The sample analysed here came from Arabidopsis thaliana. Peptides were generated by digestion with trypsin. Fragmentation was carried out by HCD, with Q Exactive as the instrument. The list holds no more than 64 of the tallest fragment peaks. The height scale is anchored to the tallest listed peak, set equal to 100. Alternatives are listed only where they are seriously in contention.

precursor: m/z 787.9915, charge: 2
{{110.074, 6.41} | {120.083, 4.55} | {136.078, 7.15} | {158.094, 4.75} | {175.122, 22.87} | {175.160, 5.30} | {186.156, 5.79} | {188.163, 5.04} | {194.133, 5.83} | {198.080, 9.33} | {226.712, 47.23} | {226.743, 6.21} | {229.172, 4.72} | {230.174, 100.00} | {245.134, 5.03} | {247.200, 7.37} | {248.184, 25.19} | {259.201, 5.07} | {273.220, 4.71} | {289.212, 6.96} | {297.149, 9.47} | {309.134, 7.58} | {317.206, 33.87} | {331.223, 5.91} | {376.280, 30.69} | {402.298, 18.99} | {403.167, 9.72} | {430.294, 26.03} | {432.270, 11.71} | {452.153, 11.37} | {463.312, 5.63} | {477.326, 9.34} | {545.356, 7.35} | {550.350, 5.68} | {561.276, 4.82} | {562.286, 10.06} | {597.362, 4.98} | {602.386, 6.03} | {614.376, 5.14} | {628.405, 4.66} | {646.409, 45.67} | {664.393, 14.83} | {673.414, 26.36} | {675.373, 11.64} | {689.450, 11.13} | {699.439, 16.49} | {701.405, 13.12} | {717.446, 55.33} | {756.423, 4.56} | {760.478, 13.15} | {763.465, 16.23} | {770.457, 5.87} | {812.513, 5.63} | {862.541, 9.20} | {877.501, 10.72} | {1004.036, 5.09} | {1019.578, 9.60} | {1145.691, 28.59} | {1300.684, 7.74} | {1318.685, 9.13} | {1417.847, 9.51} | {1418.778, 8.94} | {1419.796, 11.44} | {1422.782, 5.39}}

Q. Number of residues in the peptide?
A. Residue count: 11.

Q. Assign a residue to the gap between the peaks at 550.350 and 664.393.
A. The peaks are 114.043 apart, matching asparagine (N) with residue mass 114.043.

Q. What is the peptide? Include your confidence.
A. [TMT6plex]-SIPSVVVNSSK[TMT6plex] - high, 99%

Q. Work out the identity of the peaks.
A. 376.280 is y1 | 463.312 is y2 | 550.350 is y3 | 664.393 is y4 | 763.465 is y5 | 862.541 is y6 | 1145.691 is y9 | 317.206 is b1 | 430.294 is b2 | 614.376 is b4 | 812.513 is b6 | 289.212 is a1 | 402.298 is a2 | 230.174 is tag ion

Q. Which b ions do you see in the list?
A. b1, b2, b4 and b6.

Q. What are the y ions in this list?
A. y1, y2, y3, y4, y5, y6 and y9.

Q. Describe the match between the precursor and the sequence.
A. We calculate m/z 787.9795, so the error is +15.2 ppm.